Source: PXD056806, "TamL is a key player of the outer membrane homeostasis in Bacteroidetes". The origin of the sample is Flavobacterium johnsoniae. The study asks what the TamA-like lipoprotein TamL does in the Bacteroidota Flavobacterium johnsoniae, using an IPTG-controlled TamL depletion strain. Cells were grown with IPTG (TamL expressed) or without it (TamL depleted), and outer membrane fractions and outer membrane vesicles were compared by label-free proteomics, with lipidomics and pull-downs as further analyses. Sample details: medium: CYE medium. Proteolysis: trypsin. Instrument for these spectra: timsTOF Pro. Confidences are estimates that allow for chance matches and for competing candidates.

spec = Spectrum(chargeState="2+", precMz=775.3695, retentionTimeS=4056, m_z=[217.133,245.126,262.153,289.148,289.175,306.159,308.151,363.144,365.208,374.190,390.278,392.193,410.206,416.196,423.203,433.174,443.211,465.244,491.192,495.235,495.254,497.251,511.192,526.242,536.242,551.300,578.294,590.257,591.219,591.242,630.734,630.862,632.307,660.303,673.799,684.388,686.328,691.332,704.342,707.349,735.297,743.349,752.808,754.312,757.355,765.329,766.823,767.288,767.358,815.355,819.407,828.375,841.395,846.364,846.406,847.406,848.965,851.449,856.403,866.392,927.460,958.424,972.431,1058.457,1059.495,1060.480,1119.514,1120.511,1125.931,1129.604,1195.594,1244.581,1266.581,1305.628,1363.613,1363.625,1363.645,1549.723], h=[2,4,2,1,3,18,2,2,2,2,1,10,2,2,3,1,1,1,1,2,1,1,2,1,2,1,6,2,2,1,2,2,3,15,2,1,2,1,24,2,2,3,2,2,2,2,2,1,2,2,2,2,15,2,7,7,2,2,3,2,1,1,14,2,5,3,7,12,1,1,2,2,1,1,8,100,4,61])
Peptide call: SVPFFMHPVSDMR
Reliability: 0.99
Other candidates: nothing close
Modified residues: none | Formula: C70H104N18O18S2 | Calculated monoisotopic mass: 1548.7217 Da | Mass error: +1.7 ppm | Bond coverage: 7 of 12 | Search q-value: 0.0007 | Measured neutral mass: 1548.724 Da | Order taken from the database: S1-V2, P8-D11, M12-R13
Explained peaks:
y(2)	306.159
int(VSDM)	433.174
y(4)-NH3	491.192
b(5)	578.294
y(5)-NH3	590.257
y(11)-NH3++	673.799
y(6)-H2O	686.328
b(6)-H2O	691.332
y(6)	704.342
b(7)-H2O	828.375
y(7)	841.395
b(7)	846.406
b(7) M+1	847.406
y(8)	972.431
y(9)	1119.514
b(11)	1244.581
y(10)	1266.581
y(11)	1363.625
parent	1549.723